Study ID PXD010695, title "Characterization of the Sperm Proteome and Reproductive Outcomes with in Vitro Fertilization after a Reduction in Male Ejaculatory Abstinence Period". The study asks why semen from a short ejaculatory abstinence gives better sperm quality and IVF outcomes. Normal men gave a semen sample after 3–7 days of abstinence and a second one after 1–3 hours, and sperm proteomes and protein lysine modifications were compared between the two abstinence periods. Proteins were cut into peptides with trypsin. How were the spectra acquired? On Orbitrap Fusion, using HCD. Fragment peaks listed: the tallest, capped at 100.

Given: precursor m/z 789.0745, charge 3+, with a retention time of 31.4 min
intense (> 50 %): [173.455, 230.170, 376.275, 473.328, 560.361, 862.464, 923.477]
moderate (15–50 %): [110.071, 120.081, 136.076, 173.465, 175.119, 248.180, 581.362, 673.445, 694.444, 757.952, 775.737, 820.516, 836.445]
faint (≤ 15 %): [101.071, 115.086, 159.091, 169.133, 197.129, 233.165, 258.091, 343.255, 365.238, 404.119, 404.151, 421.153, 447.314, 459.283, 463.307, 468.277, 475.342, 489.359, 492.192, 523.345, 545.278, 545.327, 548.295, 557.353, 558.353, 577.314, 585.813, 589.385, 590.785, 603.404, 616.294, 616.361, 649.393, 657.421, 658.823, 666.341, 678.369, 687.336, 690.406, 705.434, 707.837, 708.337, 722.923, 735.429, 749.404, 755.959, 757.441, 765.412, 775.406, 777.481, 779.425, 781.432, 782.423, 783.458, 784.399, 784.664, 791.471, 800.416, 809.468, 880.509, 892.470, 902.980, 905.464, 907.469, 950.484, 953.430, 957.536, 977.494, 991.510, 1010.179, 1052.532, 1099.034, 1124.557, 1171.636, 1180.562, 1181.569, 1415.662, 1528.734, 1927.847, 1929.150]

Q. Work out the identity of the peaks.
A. {"y1": 175.119, "y5": 666.341, "y6": 765.412, "y7": 862.464, "y8": 977.494, "y9": 1124.557, "b2": 468.277, "b3": 581.362, "b4": 694.444, "b9^2+": 585.813, "b5-H2O": 777.481, "b8-H2O^2+": 548.295, "Imm-H": 110.071, "Imm-F": 120.081, "whole tag": 230.170}

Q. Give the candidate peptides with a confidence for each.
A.
1) [TMT6plex]-THLLTC[Carbamidomethyl]GTGAFDPVC[Carbamidomethyl]AFIR (99%)

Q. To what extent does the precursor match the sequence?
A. The mass error is +4.0 ppm, as the calculated m/z is 789.0713.